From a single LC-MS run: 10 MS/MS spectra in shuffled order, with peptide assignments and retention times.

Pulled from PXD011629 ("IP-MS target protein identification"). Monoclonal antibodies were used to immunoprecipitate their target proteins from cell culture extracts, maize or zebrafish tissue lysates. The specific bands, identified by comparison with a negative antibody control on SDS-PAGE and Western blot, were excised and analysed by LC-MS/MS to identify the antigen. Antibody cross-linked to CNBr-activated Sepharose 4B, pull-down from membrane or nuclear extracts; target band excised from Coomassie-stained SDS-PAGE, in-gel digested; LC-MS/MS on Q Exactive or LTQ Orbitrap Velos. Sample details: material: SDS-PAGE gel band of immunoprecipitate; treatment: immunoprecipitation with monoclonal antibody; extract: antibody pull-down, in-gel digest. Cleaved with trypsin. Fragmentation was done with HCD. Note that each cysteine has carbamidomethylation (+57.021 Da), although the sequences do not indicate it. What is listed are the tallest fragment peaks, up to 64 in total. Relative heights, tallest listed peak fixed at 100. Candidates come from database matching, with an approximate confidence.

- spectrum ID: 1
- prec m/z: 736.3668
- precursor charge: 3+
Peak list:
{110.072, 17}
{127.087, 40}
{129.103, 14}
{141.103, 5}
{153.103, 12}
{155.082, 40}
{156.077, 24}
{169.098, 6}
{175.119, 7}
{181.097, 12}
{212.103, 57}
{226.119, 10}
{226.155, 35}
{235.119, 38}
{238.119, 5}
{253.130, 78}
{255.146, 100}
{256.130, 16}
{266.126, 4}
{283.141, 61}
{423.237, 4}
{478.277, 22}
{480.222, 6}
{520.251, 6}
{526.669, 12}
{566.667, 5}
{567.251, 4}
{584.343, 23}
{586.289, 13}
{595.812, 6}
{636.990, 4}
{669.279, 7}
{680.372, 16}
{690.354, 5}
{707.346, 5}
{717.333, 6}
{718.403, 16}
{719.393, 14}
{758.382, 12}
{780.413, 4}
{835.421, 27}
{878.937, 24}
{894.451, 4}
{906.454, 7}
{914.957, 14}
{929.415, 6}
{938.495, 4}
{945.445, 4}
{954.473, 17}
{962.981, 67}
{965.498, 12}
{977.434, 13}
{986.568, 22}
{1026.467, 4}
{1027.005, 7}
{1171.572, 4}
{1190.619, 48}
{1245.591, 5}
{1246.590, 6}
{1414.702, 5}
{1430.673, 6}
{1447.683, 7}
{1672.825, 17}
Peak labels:
156.077 → y1 +H
253.130 → y2 +P
478.277 → y4 +PK
680.372 → y6 +TT
965.498 → y9 +GLD
1190.619 → y11 +PQ
595.812 → y11^2
1414.702 → y13 +SH
835.421 → y16^2 +PSA
878.937 → y17^2 +S
962.981 → y19^2 +PA
1027.005 → y21^2 +GA
155.082 → b2 +GP
212.103 → b3 +G
283.141 → b4 +A
235.119 → y2-18
954.473 → y19-17^2
520.251 → b7-18
127.087 → a2
255.146 → a4
141.103 → int. AP-28
169.098 → int. AP
226.119 → int. PQ
226.155 → int. PK
238.119 → int. PAS-18
256.130 → int. PAS
480.222 → int. PSASH
110.072 → imm(H)
Candidate sequences: {"GPGAPASPSASHPQGLDTTPKPH": 0.99}
RT (min): 25.3

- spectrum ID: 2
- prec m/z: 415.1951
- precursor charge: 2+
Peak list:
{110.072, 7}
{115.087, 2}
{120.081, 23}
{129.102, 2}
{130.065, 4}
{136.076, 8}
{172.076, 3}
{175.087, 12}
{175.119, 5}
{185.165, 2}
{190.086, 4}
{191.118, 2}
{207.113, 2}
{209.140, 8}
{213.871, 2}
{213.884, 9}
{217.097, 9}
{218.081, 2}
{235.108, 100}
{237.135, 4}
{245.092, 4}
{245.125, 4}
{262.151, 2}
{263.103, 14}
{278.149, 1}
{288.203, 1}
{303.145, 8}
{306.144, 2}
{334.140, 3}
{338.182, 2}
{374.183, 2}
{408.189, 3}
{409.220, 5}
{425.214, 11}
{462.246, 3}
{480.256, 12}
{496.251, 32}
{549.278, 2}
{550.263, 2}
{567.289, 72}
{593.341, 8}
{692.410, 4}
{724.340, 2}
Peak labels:
262.151 → y2 +RS
425.214 → y3 +Y
496.251 → y4 +A
567.289 → y5 +A
263.103 → b2 +DF
334.140 → b3 +A
724.340 → b6 +AYR
245.125 → y2-17
408.189 → y3-17
549.278 → y5-18
550.263 → y5-17
245.092 → b2-18
235.108 → a2
306.144 → a3
462.246 → int. AAYR
120.081 → imm(F)
136.076 → imm(Y)
Candidate sequences: {"DFAAYRS": 0.99}
RT (min): 28.0

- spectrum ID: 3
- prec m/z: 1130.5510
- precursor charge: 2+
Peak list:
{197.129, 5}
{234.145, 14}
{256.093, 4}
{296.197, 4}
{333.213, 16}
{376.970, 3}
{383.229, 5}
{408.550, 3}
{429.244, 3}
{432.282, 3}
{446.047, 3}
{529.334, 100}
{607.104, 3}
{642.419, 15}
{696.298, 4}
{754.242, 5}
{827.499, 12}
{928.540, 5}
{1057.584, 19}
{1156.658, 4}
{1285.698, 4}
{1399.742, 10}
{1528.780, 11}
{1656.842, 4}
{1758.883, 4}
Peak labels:
234.145 → y2 +SK
333.213 → y3 +V
432.282 → y4 +V
529.334 → y5 +P
642.419 → y6 +L
827.499 → y8 +NA
928.540 → y9 +T
1057.584 → y10 +E
1156.658 → y11 +V
1285.698 → y12 +E
1399.742 → y13 +N
1528.780 → y14 +E
1656.842 → y16 +GA
256.093 → b3-18
197.129 → int. PV
296.197 → int. PVV
383.229 → int. PVVS
Candidate sequences: {"GSEQTTGAENEVETNALPVVSK": 0.99}
RT (min): 39.5

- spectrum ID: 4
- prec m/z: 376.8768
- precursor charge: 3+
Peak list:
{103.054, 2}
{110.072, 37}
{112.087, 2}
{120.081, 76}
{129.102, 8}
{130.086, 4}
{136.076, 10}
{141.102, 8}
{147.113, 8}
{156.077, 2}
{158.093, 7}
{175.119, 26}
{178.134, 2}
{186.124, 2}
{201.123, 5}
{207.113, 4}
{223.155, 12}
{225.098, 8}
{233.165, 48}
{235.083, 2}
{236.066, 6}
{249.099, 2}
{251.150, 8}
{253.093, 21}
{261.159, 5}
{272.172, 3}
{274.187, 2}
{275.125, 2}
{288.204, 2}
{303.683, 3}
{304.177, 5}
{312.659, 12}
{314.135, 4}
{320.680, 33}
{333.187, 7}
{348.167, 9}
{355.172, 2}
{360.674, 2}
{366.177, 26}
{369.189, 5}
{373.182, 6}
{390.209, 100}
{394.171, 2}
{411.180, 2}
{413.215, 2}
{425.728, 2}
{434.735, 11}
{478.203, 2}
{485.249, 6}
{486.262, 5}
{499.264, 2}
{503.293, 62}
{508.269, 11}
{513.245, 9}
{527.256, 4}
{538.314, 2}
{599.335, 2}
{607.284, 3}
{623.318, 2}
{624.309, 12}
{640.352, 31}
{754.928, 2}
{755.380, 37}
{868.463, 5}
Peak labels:
175.119 → y1 +R
333.187 → y3 +GT
390.209 → y4 +G
503.293 → y5 +I
640.352 → y6 +H
320.680 → y6^2
755.380 → y7 +D
868.463 → y8 +L
434.735 → y8^2
508.269 → y9^2 +F
261.159 → b2 +IF
158.093 → y1-17
373.182 → y4-17
486.262 → y5-17
369.189 → y7-18^2
425.728 → y8-18^2
499.264 → y9-18^2
233.165 → a2
223.155 → int. HI-28
225.098 → int. DH-28
251.150 → int. HI
253.093 → int. DH
366.177 → int. LDH
513.245 → int. FLDH
110.072 → imm(H)
112.087 → imm(R-17)
120.081 → imm(F)
Candidate sequences: {"IFLDHIGGTR": 0.99}
RT (min): 38.0

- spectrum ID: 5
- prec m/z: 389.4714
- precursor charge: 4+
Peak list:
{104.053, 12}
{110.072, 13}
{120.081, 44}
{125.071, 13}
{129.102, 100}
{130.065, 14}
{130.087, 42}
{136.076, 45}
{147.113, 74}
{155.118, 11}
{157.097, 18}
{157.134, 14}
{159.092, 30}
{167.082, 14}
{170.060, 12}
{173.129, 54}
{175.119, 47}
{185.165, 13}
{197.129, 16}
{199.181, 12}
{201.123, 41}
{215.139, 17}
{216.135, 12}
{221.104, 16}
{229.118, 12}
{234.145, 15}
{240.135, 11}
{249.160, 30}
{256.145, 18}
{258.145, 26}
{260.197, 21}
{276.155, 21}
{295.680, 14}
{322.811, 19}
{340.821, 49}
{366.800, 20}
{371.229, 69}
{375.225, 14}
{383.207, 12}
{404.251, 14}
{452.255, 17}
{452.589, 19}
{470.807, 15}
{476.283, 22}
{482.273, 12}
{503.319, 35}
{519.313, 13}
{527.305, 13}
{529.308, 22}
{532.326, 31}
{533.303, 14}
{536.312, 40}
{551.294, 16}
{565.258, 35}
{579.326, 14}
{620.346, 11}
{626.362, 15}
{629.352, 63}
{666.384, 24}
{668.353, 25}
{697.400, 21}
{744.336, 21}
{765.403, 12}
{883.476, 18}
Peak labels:
147.113 → y1 +K
276.155 → y2 +E
375.225 → y3 +V
503.319 → y4 +K
295.680 → y5^2 +S
536.312 → y9^2
629.352 → y10^2 +W
452.255 → y11^3 +P
201.123 → b2 +LS
129.102 → y1-18
130.087 → y1-17
258.145 → y2-18
527.305 → y9-18^2
620.346 → y10-18^2
579.326 → b5-18
173.129 → a2
482.273 → int. IRPD
765.403 → int. PWIRPD
159.092 → imm(W)
452.589 → y11^3 iso1
Candidate sequences: {"LSPWIRPDSKVEK": 0.99}
RT (min): 33.2

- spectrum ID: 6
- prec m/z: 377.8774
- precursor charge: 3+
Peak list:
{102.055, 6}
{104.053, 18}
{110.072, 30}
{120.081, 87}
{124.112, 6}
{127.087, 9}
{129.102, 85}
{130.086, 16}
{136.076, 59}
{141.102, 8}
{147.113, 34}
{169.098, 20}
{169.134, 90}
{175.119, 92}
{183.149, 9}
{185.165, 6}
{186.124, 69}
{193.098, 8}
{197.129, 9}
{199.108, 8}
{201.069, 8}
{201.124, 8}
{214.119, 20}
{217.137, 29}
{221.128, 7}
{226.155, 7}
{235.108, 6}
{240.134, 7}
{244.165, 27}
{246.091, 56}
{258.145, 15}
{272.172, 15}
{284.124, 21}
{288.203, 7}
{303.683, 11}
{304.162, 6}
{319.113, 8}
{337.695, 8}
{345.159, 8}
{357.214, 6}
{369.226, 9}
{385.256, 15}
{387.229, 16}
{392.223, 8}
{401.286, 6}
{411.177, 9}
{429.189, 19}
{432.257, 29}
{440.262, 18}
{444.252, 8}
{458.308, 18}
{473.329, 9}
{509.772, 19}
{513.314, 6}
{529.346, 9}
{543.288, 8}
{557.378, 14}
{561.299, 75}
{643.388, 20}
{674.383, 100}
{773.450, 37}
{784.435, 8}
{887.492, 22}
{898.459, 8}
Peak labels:
175.119 → y1 +R
304.162 → y2 +E
432.257 → y3 +K
561.299 → y4 +E
674.383 → y5 +I
337.695 → y5^2
773.450 → y6 +V
387.229 → y6^2
887.492 → y7 +N
444.252 → y7^2
509.772 → y8^2 +M
543.288 → y4-18
217.137 → a2
345.159 → int. MNV
102.055 → imm(E)
104.053 → imm(M)
Candidate sequences: {"LMNVIEKER": 0.99}
RT (min): 29.3

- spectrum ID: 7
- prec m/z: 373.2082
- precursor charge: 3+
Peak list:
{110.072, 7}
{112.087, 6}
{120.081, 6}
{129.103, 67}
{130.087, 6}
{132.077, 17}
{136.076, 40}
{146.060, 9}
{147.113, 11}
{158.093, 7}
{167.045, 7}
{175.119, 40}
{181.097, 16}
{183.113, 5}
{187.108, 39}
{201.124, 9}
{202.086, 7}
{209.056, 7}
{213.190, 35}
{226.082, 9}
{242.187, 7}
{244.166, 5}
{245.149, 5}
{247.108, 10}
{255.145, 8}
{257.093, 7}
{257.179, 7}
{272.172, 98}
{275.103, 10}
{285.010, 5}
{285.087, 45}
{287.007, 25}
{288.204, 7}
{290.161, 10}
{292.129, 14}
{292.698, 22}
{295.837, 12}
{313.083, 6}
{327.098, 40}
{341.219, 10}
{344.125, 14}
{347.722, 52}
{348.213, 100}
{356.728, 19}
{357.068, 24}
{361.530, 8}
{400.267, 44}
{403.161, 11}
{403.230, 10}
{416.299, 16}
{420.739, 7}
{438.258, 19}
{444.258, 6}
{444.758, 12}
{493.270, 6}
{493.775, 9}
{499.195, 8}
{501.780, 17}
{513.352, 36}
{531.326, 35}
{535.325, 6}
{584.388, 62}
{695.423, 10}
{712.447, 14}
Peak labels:
175.119 → y1 +R
272.172 → y2 +P
400.267 → y3 +K
513.352 → y4 +L
257.179 → y4^2
584.388 → y5 +A
292.698 → y5^2
712.447 → y6 +Q
356.728 → y6^2
438.258 → y7^2 +Y
158.093 → y1-17
255.145 → y2-17
695.423 → y6-17
348.213 → y6-17^2
493.775 → y8-17^2
226.082 → b2-17
242.187 → int. LK
292.129 → int. QY
112.087 → imm(R-17)
136.076 → imm(Y)
Candidate sequences: {"NQYQALKPR": 0.99}
RT (min): 23.2

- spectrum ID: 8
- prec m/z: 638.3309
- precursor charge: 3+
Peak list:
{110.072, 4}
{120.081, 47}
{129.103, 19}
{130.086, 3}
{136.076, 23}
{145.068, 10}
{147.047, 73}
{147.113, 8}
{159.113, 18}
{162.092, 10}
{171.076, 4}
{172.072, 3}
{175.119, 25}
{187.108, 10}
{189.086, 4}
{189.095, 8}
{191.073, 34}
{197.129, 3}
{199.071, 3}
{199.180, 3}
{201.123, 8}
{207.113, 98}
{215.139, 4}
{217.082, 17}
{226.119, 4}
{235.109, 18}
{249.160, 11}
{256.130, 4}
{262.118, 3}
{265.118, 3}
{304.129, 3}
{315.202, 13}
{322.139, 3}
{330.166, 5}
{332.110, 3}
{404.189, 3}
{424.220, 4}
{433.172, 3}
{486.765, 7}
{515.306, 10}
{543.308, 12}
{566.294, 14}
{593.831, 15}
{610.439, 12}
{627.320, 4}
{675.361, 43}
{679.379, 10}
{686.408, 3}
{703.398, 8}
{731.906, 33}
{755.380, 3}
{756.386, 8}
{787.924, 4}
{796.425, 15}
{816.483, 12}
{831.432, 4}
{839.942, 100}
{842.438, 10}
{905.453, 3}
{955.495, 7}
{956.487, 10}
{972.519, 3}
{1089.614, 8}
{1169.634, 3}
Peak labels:
175.119 → y1 +R
515.306 → y4 +PSR
972.519 → y8
486.765 → y8^2
543.308 → y9^2 +L
593.831 → y10^2 +T
675.361 → y11^2 +Y
731.906 → y12^2 +L
796.425 → y13^2 +E
839.942 → y14^2 +S
235.109 → b2 +SF
322.139 → b3 +S
627.320 → y5-17
755.380 → y6-17
955.495 → y8-17
1169.634 → y10-17
831.432 → y14-17^2
304.129 → b3-18
433.172 → b4-18
207.113 → a2
189.086 → int. SE-28
197.129 → int. TL-18
199.071 → int. SE-18
201.123 → int. LS
215.139 → int. TL
217.082 → int. SE
265.118 → int. YT
330.166 → int. SEL
120.081 → imm(F)
136.076 → imm(Y)
Candidate sequences: {"SFSELYTLSLQEPSRR": 0.99}
RT (min): 49.6

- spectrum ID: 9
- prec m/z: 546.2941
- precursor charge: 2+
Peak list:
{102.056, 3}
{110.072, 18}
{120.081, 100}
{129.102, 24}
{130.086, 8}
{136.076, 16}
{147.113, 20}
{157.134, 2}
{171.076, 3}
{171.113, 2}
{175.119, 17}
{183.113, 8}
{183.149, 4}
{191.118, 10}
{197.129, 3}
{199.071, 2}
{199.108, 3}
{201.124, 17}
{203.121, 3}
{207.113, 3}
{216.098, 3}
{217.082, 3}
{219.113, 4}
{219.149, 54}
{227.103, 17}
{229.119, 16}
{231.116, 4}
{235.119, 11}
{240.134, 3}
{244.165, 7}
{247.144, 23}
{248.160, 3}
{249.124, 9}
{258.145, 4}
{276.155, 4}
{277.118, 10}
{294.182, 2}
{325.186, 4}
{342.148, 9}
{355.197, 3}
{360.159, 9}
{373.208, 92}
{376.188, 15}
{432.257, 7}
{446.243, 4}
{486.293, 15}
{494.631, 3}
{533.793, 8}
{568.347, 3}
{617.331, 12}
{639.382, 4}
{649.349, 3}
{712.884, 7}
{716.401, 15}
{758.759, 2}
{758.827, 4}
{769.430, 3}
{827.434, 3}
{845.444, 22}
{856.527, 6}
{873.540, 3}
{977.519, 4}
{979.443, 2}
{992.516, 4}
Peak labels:
147.113 → y1 +K
276.155 → y2 +E
373.208 → y3 +P
486.293 → y4 +L
617.331 → y5 +M
716.401 → y6 +V
845.444 → y7 +E
992.516 → y8 +F
247.144 → b2 +VF
376.188 → b3 +E
129.102 → y1-18
130.086 → y1-17
258.145 → y2-18
355.197 → y3-18
827.434 → y7-18
219.149 → a2
199.108 → int. PE-28
201.124 → int. EV-28
203.121 → int. VM-28
227.103 → int. PE
229.119 → int. EV
231.116 → int. VM
249.124 → int. FE-28
277.118 → int. FE
342.148 → int. EVM-18
360.159 → int. EVM
102.056 → imm(E)
120.081 → imm(F)
Candidate sequences: {"VFEVMLPEK": 0.99}
RT (min): 48.1

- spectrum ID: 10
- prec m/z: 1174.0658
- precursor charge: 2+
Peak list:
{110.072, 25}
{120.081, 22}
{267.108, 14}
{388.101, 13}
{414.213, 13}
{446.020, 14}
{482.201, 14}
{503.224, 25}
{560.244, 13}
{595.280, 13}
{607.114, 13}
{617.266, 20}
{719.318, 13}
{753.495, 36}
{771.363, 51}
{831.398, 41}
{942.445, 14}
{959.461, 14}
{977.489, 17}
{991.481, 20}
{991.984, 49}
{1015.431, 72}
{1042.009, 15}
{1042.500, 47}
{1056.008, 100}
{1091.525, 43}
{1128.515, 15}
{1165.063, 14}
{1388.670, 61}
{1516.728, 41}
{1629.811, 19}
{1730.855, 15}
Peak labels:
503.224 → y4
560.244 → y5 +G
617.266 → y6 +G
831.398 → y8 +LT
959.461 → y9 +Q
414.213 → b4
771.363 → b7 +ELD
1015.431 → b9 +ED
1128.515 → b10 +L
1388.670 → b12 +FL
1516.728 → b13 +Q
1629.811 → b14 +L
1730.855 → b15 +T
991.481 → b18^2 +GGH
1056.008 → b19^2 +E
1091.525 → b20^2 +A
1165.063 → parent-18^2
267.108 → int. HE
110.072 → imm(H)
120.081 → imm(F)
Candidate sequences: {"ARGEELDEDLFLQLTGGHEAF": 0.99}
RT (min): 63.7